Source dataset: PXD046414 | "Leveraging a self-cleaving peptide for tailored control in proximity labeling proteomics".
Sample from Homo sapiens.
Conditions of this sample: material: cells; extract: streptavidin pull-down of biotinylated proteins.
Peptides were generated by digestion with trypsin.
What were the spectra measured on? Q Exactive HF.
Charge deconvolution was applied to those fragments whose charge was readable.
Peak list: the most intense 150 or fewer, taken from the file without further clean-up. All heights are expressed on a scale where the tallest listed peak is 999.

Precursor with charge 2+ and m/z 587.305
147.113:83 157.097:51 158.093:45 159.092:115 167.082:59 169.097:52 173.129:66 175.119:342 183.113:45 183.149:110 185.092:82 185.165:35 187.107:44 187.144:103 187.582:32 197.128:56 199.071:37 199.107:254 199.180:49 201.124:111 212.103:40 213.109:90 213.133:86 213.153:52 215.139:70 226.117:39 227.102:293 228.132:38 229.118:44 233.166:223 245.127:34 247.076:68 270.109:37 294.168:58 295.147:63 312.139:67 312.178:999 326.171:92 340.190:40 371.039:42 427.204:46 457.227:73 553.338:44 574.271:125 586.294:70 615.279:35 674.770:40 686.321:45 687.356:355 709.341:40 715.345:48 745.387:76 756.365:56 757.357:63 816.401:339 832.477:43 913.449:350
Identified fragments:
- 175.119: y1 +R
- 312.178: y2 +H
- 427.204: y3 +D
- 574.271: y4 +F
- 687.356: y5 +L
- 816.401: y6 +E
- 913.449: y7 +P
- 457.227: y7 2+
- 158.093: y1-NH3
- 294.168: y2-H2O
- 295.147: y2-NH3
- 233.166: a2
- 199.107: internal-PE-CO
- 227.102: internal-PE
- 245.127: internal-FP
ID: LFPELFDHR
Reliability: 99%
Alternatives: n/a
PTMs: none | Calculated monoisotopic mass: 1172.5978 Da | Matched intensity: 59% | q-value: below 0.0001 | Protein: BEN domain-containing protein 3 (BEND3, Q5T5X7) | Protein positions: 418-426 | Protein's organism: Homo sapiens